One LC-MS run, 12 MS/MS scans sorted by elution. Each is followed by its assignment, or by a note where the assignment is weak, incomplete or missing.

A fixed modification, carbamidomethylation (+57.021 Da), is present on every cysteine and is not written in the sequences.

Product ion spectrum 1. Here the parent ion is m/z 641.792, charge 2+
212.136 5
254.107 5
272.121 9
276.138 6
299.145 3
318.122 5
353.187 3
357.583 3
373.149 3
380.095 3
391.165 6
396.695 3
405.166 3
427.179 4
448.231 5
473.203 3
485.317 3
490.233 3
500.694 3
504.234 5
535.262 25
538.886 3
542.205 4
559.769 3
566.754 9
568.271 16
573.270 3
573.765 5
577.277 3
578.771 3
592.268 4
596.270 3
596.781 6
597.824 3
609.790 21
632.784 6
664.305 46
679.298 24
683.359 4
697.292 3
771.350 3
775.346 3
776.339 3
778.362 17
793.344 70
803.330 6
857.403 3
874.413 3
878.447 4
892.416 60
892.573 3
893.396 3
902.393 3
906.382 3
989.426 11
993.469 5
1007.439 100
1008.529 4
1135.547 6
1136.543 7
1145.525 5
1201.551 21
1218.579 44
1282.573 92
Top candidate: M(ox)KDVEESICR, very high, 99%
Annotated peaks: b2 (276.138) | y2-NH3 (318.122) | b3-H2O (373.149) | b3 (391.165) | y3 (448.231) | b4-NH3 (473.203) | b4 (490.233) | y8 2+ (504.234) | y4 (535.262) | y9-NH3 2+ (559.769) | y9 2+ (568.271) | precursor-CH4SO 2+ (609.790) | precursor-H2O 2+ (632.784) | y5 (664.305) | b7-CH4SO (771.350) | y6-H2O (775.346) | y6 (793.344) | y7-H2O (874.413) | y7 (892.416) | y8-H2O (989.426) | y8 (1007.439) | y9 (1135.547) | y9 isotope (1136.543) | precursor (1282.573)

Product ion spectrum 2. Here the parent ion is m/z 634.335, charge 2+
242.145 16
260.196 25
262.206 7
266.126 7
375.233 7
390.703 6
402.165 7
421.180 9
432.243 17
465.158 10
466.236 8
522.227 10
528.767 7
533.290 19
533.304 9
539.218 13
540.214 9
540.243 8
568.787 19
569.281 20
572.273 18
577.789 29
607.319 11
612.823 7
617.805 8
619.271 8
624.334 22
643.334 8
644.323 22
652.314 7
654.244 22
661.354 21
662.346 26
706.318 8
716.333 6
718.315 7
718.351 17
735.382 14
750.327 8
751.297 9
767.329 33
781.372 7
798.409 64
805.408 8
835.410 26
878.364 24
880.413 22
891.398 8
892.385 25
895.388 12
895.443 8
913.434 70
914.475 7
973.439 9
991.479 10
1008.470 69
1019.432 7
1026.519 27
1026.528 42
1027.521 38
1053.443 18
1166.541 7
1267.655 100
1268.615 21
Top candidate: LQLDHQTGDLK, very high, 99%
Annotated peaks: y2 (260.196) | y7-H2O 2+ (390.703) | y4 (432.243) | y5 (533.290) | y10-H2O 2+ (568.787) | y10-NH3 2+ (569.281) | y10 2+ (577.789) | b5 (607.319) | y6-H2O (643.334) | y6-NH3 (644.323) | y6 (661.354) | b6-NH3 (718.351) | b6 (735.382) | y7-NH3 (781.372) | y7 (798.409) | y8 (913.434) | b9 (1008.470) | y9 (1026.519) | precursor (1267.655)

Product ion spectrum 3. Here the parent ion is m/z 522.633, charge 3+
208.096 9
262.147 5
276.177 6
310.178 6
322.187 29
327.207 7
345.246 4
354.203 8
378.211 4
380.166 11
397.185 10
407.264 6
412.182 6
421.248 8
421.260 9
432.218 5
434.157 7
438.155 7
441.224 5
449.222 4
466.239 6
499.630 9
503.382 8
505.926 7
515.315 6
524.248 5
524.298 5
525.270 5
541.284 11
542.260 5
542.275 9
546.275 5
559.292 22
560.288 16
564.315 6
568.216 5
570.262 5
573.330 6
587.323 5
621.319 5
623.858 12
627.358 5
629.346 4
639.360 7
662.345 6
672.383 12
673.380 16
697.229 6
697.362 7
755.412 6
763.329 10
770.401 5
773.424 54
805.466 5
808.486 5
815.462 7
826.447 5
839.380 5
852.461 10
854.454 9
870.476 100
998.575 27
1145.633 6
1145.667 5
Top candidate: AHIVFKPTLQQQR, very high, 99%
Annotated peaks: b3 (322.187) | y6-H2O 2+ (378.211) | b4 (421.260) | y4-H2O (541.284) | y4-NH3 (542.275) | y4 (559.292) | y9-H2O 2+ (564.315) | y9 2+ (573.330) | b11-NH3 2+ (623.858) | y5 (672.383) | y6-H2O (755.412) | y6 (773.424) | y7-H2O (852.461) | y7 (870.476) | y8 (998.575) | y9 (1145.633)

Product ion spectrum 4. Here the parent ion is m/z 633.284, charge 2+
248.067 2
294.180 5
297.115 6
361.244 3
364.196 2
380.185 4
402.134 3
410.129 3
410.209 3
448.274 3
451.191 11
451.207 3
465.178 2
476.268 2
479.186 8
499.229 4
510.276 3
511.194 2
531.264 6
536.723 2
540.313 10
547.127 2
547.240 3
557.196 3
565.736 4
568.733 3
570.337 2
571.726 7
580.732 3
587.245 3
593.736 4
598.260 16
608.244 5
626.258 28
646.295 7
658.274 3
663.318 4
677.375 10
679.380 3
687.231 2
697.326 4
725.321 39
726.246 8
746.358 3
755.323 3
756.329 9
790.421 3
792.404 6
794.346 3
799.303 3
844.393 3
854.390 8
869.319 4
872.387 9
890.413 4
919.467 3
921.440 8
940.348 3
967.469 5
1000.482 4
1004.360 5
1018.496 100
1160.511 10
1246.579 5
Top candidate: SCPEDHFVFK, very high, 99%
Annotated peaks: b2 (248.067) | y2 (294.180) | int(PEDH) (479.186) | int(DHFV) (499.229) | int(HFVF) (531.264) | y4 (540.313) | y5 (677.375) | int(PEDHFV) (725.321) | b6 (726.246) | y6 (792.404) | y7 (921.440) | y8-H2O (1000.482) | y8 (1018.496) | y9-H2O (1160.511)

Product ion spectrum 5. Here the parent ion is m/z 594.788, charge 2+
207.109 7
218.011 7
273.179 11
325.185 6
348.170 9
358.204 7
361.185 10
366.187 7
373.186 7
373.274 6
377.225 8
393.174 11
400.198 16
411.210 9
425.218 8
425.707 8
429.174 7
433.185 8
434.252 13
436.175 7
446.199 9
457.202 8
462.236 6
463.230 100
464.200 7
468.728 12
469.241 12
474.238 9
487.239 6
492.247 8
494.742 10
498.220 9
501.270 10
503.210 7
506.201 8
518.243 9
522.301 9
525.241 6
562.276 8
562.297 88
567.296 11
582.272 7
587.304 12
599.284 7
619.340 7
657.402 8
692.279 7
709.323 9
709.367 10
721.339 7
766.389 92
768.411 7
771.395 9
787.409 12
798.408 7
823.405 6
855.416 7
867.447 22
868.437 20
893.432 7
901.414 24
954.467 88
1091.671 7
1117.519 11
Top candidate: AYSTGFVGCVK, very high, 99%
Annotated peaks: a2 (207.109) | int(GFVG) (361.185) | int(STGF) (393.174) | y8-H2O 2+ (425.218) | y8-NH3 2+ (425.707) | y4-NH3 (446.199) | y4 (463.230) | y9-H2O 2+ (468.728) | y5 (562.297) | y6 (709.367) | y7 (766.389) | y9 (954.467) | y10 (1117.519)

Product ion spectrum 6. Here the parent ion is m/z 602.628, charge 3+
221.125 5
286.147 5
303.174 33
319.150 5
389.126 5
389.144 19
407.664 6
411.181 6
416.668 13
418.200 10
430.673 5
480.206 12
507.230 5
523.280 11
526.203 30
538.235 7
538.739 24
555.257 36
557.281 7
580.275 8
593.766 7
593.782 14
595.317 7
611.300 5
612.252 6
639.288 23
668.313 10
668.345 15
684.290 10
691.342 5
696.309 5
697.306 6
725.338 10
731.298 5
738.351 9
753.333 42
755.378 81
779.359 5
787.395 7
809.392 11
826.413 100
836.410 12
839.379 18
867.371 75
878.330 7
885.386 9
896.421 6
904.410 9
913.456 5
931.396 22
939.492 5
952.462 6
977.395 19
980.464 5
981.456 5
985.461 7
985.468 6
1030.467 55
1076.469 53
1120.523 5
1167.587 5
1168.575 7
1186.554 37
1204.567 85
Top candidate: HCLDLGGNLASIHDQR, very high, 99%
Annotated peaks: y2-NH3 (286.147) | y2 (303.174) | int(CLD) (389.144) | b3 (411.181) | y3 (418.200) | b4 (526.203) | y4-NH3 (538.235) | y4 (555.257) | b5 (639.288) | a6 (668.313) | y5 (668.345) | b6 (696.309) | a7 (725.338) | y6-NH3 (738.351) | b7 (753.333) | y6 (755.378) | y7-NH3 (809.392) | y7 (826.413) | a8 (839.379) | b8 (867.371) | y8 (939.492) | a9 (952.462) | b9 (980.464) | b11-H2O (1120.523) | y11 (1167.587)

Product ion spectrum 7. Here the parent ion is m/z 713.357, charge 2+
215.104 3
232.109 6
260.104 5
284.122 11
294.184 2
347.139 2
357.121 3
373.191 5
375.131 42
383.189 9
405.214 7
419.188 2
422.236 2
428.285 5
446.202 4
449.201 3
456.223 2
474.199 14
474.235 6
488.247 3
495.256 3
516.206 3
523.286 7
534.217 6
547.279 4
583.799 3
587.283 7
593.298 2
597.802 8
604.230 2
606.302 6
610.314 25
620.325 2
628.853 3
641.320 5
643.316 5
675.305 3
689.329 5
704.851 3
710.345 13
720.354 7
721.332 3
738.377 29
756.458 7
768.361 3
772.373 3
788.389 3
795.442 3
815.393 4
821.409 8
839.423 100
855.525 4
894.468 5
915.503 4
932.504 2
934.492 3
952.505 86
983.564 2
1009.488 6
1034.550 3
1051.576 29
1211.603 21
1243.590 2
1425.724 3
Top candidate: DVCVLTQSTQFK, very high, 99%
Annotated peaks: b2 (215.104) | int(VC-CO) (232.109) | int(VC) (260.104) | y2 (294.184) | a3 (347.139) | b3-H2O (357.121) | int(CVL) (373.191) | b3 (375.131) | y3-NH3 (405.214) | y3 (422.236) | a4 (446.202) | b4 (474.199) | int(CVLT) (474.235) | y4 (523.286) | b5 (587.283) | y5-NH3 (593.298) | y10 2+ (606.302) | y5 (610.314) | y6-H2O (720.354) | y6 (738.377) | y7-H2O (821.409) | y7 (839.423) | y8-H2O (934.492) | y8 (952.505) | y9-NH3 (1034.550) | y9 (1051.576) | y10 (1211.603)

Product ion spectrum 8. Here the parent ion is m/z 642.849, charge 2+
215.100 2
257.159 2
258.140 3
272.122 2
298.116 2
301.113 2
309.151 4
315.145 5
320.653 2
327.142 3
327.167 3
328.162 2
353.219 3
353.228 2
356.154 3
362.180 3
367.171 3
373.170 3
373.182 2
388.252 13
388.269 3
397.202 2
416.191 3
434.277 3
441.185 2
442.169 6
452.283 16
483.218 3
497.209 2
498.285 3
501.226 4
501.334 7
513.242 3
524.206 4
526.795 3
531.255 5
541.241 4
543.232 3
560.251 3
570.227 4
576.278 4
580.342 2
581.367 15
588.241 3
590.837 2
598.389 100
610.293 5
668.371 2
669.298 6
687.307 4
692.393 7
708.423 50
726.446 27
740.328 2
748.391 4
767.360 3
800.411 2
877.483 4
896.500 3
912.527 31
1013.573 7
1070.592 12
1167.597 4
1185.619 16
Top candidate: VDGTWQPLLQK, very high, 99%
Annotated peaks: b2 (215.100) | y2-H2O (257.159) | y2-NH3 (258.140) | b3 (272.122) | int(WQ) (315.145) | b4 (373.170) | y3 (388.252) | int(TWQ) (416.191) | int(QPLL) (452.283) | y8-H2O 2+ (498.285) | y4 (501.334) | int(TWQP) (513.242) | y9-H2O 2+ (526.795) | b5-H2O (541.241) | y5-NH3 (581.367) | y5 (598.389) | b6-H2O (669.298) | b6 (687.307) | y6 (726.446) | y7 (912.527) | y8 (1013.573) | y9 (1070.592) | y10 (1185.619)

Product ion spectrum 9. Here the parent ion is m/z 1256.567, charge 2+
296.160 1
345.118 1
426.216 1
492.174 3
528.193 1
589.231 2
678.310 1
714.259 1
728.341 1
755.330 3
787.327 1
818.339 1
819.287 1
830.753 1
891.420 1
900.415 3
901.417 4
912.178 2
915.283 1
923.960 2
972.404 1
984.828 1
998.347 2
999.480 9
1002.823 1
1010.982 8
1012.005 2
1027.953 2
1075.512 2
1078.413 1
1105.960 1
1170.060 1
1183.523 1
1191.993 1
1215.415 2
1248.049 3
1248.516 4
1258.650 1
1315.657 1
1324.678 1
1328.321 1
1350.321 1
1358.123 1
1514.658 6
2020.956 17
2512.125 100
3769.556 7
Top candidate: CTTEPPTIVPELTCASGEGSSYR, high, 90%
Annotated peaks: int(PPT) (296.160) | b3-H2O (345.118) | b4 (492.174) | b5 (589.231) | y7 (755.330) | b7 (787.327) | b8 (900.415) | b9 (999.480) | y19 2+ (1010.982) | y20 2+ (1075.512) | precursor-NH3 2+ (1248.049) | y19 (2020.956) | precursor (2512.125)

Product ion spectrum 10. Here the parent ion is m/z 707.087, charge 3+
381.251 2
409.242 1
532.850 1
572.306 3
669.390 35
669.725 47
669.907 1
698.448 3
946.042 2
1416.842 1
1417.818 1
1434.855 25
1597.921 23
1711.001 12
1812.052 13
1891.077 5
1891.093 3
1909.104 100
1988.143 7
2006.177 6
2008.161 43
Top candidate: IPPTIYPICPLRPILLSR, high, 90%
Annotated peaks: a4 (381.251) | b4 (409.242) | y9 2+ (532.850) | int(PPTIY) (572.306) | y17 3+ (669.390) | y17 3+ isotope (669.725) | y6 (698.448) | y16-H2O 2+ (946.042) | y12-H2O (1416.842) | y12-NH3 (1417.818) | y12 (1434.855) | y13 (1597.921) | y14 (1711.001) | y15 (1812.052) | y16-H2O (1891.093) | y16 (1909.104) | y17-H2O (1988.143)

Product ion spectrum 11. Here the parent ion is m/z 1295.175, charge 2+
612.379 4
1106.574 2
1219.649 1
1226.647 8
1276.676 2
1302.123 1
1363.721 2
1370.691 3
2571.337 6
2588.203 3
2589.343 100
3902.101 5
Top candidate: LLSGFTADTSLLGSPPDSFAPLVQR, low, 60%; alternatively anything else, low, 40%
Annotated peaks: y5 (612.379) | b11 (1106.574) | b12 (1219.649) | y11 (1226.647) | b13 (1276.676) | b14 (1363.721) | y13 (1370.691) | precursor (2589.343)

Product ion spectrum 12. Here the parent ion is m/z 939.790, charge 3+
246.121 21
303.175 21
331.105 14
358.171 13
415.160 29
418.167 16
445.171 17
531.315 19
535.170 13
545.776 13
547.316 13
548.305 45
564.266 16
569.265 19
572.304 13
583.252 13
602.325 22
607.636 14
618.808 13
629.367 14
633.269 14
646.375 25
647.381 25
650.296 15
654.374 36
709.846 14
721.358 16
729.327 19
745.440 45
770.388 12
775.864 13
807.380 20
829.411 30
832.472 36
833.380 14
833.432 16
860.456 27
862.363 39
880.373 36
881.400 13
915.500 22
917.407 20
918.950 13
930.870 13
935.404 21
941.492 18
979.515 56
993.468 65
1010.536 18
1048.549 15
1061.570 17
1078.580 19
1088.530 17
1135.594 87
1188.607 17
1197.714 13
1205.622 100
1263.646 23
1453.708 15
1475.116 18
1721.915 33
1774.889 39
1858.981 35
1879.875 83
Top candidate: CLFQTTELLVCSTEGVM(ox)SVVADITK, high, 90%
Annotated peaks: y5 (547.316) | b5-NH3 (633.269) | y6 (646.375) | b5 (650.296) | y7 (745.440) | y8 (832.472) | b7-H2O (862.363) | b7 (880.373) | y9 (979.515) | b8 (993.468) | y10-NH3 (1061.570) | y10 (1078.580) | b9-H2O (1088.530) | y11 (1135.594) | b10-NH3 (1188.607) | b10 (1205.622) | y23-H2O 2+ (1263.646)

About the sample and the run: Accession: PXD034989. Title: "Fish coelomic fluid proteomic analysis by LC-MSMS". The digestion used trypsin. Which instrument? timsTOF Pro.